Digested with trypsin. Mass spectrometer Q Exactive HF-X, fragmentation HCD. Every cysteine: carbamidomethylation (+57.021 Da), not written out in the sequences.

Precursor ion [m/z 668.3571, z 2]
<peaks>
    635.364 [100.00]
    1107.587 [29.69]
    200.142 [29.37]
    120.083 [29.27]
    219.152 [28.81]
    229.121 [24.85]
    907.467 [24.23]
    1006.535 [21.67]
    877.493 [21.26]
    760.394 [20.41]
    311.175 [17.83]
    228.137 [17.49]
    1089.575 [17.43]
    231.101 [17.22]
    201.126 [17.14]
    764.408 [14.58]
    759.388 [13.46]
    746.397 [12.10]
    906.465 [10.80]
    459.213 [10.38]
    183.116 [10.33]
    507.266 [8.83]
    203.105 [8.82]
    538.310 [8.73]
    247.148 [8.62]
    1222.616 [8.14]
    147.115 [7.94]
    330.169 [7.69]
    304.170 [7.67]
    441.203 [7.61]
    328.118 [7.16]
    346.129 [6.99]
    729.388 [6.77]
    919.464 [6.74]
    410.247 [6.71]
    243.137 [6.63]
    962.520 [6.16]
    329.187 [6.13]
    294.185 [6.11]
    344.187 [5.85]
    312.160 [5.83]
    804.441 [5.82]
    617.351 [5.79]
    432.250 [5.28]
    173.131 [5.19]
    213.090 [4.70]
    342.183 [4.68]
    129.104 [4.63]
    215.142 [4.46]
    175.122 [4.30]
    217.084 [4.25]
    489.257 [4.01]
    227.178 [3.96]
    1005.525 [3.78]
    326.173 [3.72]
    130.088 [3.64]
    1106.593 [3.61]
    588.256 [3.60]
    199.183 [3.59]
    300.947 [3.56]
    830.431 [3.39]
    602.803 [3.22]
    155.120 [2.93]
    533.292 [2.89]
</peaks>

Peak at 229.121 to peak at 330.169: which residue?
The step is 101.048; threonine (T) has residue mass 101.048 and matches it.

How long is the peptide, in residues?
The peptide is 11 residues long.

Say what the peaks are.
147.115 y1 +K, 294.185 y2 +F, 538.310 y4 +PF, 635.364 y5 +P, 764.408 y6 +E, 877.493 y7 +L, 1006.535 y8 +E, 1107.587 y9 +T, 1222.616 y10 +D, 229.121 b2 +ID, 330.169 b3 +T, 459.213 b4 +E, 129.104 y1-H2O, 130.088 y1-NH3, 746.397 y6-H2O, 1089.575 y9-H2O, 602.803 y10-H2O++, 312.160 b3-H2O, 441.203 b4-H2O, 201.126 a2, 203.105 int(TE-CO), 213.090 int(TE-H2O), 215.142 int(EL-CO), 217.084 int(DT), 231.101 int(TE), 243.137 int(EL), 326.173 int(TEL-H2O), 328.118 int(DTE-H2O), 344.187 int(TEL), 346.129 int(DTE), 489.257 int(PPFF), 120.083 Imm-F

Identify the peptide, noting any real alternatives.
IDTELEPPFFK, probability 99%
Probable co-eluting peptide: NLTVFPENMLR [z=2] - 175.122 y1, 228.137 b2, 329.187 b3, 533.292 y4, 759.388 y6, 906.465 y7